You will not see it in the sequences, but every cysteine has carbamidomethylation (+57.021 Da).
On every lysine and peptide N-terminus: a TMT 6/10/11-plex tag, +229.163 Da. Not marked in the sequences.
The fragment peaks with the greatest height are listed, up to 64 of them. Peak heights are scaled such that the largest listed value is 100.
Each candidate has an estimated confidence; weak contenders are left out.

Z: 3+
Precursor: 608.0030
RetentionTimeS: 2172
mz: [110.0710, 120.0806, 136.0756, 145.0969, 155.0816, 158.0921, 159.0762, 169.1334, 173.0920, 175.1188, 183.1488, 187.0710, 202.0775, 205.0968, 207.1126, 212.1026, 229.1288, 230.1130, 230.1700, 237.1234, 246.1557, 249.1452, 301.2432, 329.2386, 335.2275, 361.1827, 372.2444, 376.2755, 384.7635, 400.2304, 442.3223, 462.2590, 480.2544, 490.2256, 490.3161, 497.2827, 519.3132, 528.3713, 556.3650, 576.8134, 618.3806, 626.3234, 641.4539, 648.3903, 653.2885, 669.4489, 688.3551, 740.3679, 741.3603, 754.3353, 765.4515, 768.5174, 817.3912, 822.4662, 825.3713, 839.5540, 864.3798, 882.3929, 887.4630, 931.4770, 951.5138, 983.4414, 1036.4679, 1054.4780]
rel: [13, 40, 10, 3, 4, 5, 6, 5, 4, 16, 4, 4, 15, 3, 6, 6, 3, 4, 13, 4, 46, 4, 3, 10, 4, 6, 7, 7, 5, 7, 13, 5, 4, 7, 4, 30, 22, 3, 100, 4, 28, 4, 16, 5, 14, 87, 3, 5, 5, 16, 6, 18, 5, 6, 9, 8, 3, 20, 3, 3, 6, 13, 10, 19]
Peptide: VLNIVATGATYEDAR [confident]
Theoretical neutral mass: 1820.9835 Da | Precursor mass error: +2.0 ppm | Share of listed intensity explained: 65% | Cleavages seen: 14 of 14 | Measured neutral mass: 1820.987 Da
Annotation: {"556.3650": "b3", "669.4489": "b4", "246.1557": "y2", "882.3929": "y8", "1054.4780": "y10", "768.5174": "b5", "175.1188": "y1", "754.3353": "y6", "641.4539": "a4", "653.2885": "y5", "442.3223": "b2", "983.4414": "y9", "230.1700": "tag ion", "329.2386": "b1", "1036.4679": "y10-H2O", "136.0756": "Y immonium", "825.3713": "y7", "839.5540": "b6", "490.2256": "y4", "159.0762": "internal TG", "361.1827": "y3", "212.1026": "internal ATG-H2O", "158.0921": "y1-NH3", "173.0920": "internal AT", "230.1130": "internal ATG", "155.0816": "internal AT-H2O", "187.0710": "internal DA", "528.3713": "a3", "145.0969": "internal AT-CO", "301.2432": "a1", "864.3798": "y8-H2O", "229.1288": "y2-NH3"}

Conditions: The sample under study is from Chryseobacterium sp. P567. Recorded for this sample: strain: WX1; material: cells; time: 24 h; medium: doxycycline degradation medium. Proteolysis: trypsin. Tandem mass spectra were obtained on Orbitrap Exploris 480 by means of HCD fragmentation.